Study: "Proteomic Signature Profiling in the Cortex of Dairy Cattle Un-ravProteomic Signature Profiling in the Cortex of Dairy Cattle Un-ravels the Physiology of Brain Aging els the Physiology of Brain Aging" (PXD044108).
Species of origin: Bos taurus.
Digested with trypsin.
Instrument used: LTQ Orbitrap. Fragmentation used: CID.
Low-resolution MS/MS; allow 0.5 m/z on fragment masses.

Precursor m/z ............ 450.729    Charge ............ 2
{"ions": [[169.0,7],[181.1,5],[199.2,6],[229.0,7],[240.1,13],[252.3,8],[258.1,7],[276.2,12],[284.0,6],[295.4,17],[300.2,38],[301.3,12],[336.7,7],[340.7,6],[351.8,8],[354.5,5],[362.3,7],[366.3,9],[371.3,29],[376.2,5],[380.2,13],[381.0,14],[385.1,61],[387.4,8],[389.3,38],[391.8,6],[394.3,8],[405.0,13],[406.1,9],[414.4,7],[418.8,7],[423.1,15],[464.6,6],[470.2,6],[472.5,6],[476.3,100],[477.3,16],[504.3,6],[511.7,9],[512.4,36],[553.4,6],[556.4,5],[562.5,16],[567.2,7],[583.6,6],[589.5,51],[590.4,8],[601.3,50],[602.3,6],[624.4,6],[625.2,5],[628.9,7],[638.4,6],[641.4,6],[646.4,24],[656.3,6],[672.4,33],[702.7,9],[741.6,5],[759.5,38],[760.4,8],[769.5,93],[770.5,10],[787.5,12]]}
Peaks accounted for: 300.2 b3 | 371.3 y3-H2O | 385.1 y7²⁺ or b7²⁺ | 389.3 y3 | 504.3 y4 | 512.4 b5 | 601.3 y5 | 602.3 y5 iso1 | 641.4 b6 | 672.4 y6 | 769.5 y7 | 770.5 y7 iso1
Best hit: MPAPDEKI
Confidence: 0.99
Mods: none; Formula: C39H65N9O13S; Calculated mass: 899.4423 Da; Explained intensity: 40%; Backbone bonds with an ion: 6 of 7; Protein match: Glycogen phosphorylase, muscle form (PYGM, P79334); Protein positions: 835-842; Taxon: Bos taurus; Order not fixed by the main ion series: K7-I8